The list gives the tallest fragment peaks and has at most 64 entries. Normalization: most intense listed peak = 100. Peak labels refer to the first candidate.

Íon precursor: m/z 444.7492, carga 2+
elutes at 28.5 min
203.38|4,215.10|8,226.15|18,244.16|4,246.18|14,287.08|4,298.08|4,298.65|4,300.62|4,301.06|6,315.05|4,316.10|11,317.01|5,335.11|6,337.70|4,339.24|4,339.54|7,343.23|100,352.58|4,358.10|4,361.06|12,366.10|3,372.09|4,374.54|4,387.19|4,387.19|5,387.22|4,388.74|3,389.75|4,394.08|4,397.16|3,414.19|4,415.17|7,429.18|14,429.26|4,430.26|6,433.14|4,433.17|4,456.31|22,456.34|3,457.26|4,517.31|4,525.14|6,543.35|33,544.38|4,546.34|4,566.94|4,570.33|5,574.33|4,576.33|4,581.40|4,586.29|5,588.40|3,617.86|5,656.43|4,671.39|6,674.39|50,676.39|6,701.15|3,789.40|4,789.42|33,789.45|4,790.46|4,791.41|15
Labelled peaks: y3 +PKV at 343.23 | y4 +L at 456.31 | y5 +S at 543.35 | y6 +M at 674.39 | y6 2+ at 337.70 | y7 +D at 789.42 | b2 +VD at 215.10 | b4 +MS at 433.17 | b4-H2O at 415.17 | int(PK) at 226.15 | int(LPK) at 339.24
Suggested sequence: VDMSLPKV
Certainty: 99%
Could also be: none in contention
Formula: C39H69N9O12S | Backbone bonds with an ion: 5 of 7 | Protein match: AHNAK nucleoprotein (Ahnak, E9Q616) | Protein's organism: Mus musculus | Precursor neutral mass: 887.484 Da | Order not fixed by the main ion series: P6-V8

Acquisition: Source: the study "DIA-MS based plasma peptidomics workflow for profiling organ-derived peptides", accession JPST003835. This sample is of Mus musculus origin. The study builds a DIA-MS peptidomics workflow for mouse plasma, using organ-derived peptides to make empirical spectral libraries. Peptide extracts from plasma and eleven organs were acquired by DDA and DIA, used to build libraries, and then applied to plasma DIA data. The sample: material: plasma; extract: endogenous peptide extract. Note that the peptides were measured with no protease digestion. What were the spectra measured on? timsTOF HT.